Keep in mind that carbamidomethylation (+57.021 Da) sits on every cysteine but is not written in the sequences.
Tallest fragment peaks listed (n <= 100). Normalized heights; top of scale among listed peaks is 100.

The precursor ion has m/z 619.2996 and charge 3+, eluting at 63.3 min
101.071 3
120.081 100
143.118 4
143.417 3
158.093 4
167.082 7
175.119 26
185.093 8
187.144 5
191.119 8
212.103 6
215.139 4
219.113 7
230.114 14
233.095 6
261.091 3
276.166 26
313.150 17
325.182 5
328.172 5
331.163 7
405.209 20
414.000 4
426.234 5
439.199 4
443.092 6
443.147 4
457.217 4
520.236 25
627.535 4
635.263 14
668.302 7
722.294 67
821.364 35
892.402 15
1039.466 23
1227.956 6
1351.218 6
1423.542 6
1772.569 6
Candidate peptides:
1. EMITQTIFAVSDDETR 99%
Formula: C78H126N20O30S | Explained intensity: 82% | Backbone bonds with an ion: 10 of 15 | Precursor neutral mass: 1854.877 Da | Residues whose order the peaks leave open: E1-M2, I3-I7
Peak assignments: 120.08 (immonium F), 722.29 (y6), 821.36 (y7), 276.17 (y2), 175.12 (y1), 520.24 (y4), 1039.47 (y9), 405.21 (y3), 313.15 (internal TQT-H2O), 892.40 (y8), 230.11 (internal TQ), 635.26 (y5), 191.12 (internal FA-CO), 331.16 (internal TQT), 219.11 (internal FA), 233.10 (a2), 212.10 (internal TQ-H2O), 187.14 (internal IT-CO), 215.14 (internal IT), 158.09 (y1-NH3), 101.07 (immonium Q), 261.09 (b2)

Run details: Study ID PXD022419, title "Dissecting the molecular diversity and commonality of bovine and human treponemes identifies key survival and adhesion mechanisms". Cell pellets lysed in SDS/DTT with heating and sonication, FASP digestion with trypsin, desalted; nanoLC on a 50 cm C18 column with a 90 min gradient; Q Exactive data-dependent top-10 HCD. For digestion, trypsin was used. The mass spectrometer was Q Exactive.